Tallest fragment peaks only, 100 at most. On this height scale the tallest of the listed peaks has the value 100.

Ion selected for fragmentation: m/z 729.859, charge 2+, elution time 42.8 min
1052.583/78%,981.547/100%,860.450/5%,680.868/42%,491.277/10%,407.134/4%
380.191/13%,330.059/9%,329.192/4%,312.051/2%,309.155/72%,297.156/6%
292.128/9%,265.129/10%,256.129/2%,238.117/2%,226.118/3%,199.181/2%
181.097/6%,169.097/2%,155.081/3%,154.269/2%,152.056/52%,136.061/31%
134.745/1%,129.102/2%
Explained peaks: 155.08 internal GP, 169.10 internal AP, 181.10 b2-H3PO4, 226.12 internal PQ, 238.12 internal PAS-H2O, 256.13 internal PAS, 297.16 internal PQA, 309.16 b3-H3PO4, 329.19 y3, 380.19 b4-H3PO4, 407.13 b3, 491.28 y10(2+), 680.87 precursor-H3PO4(2+), 981.55 y10, 1052.58 y11
Matches:
  T(ph)PQAPASANLVGPR (strong)
Modifications: phosphorylation on T1; Chemical formula: C59H100N19O22P; Monoisotopic mass: 1457.7028 Da; Explained intensity: 74%; Bonds covered: 3 of 13; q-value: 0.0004; Species: Homo sapiens

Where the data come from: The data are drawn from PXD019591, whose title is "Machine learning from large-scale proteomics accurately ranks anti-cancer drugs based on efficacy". The analysed material came from Homo sapiens. Recorded for this sample: material: cancer cell line. The proteins were cleaved with trypsin. Data were collected on Q Exactive Plus.